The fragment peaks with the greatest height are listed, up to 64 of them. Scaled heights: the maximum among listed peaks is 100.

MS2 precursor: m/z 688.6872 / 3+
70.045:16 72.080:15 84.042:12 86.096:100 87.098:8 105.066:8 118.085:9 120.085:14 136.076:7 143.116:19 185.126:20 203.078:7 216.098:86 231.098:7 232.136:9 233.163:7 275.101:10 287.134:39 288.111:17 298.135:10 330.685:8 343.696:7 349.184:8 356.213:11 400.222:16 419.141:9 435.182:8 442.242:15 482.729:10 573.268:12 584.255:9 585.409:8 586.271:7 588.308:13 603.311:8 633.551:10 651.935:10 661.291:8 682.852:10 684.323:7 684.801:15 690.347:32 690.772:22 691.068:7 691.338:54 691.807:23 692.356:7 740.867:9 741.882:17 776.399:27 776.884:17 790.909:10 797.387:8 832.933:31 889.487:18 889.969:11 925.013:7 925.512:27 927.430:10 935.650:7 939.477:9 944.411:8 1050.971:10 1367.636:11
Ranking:
1. SQALLALADAIEAHGDELAR (90%)
Calculated monoisotopic mass: 2063.0647 Da; Error: -12.1 ppm; Explained intensity: 37%; Cleavages seen: 8 of 19; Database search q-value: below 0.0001; From protein: Medium chain aldehyde dehydrogenase (patD, Q88MT7); Measured neutral mass: 2063.040 Da; Order taken from the database: S1-Q2, A8-A13, H14-G15, D16-R20
Interpreted peaks: 86.096 immonium L/I, 87.098 immonium L/I 13C, 216.098 b2, 287.134 b3, 400.222 b4, 603.311 y5, 684.323 y13++, 740.867 y14++, 776.399 y15++, 797.387 y7, 832.933 y16++, 889.487 y17++, 925.013 y18++, 1367.636 y13

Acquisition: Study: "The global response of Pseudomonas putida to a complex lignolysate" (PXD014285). This one is from Pseudomonas putida KT2440. Digestion of the proteins employed trypsin. What were the spectra measured on? 6550 iFunnel Q-TOF LC/MS.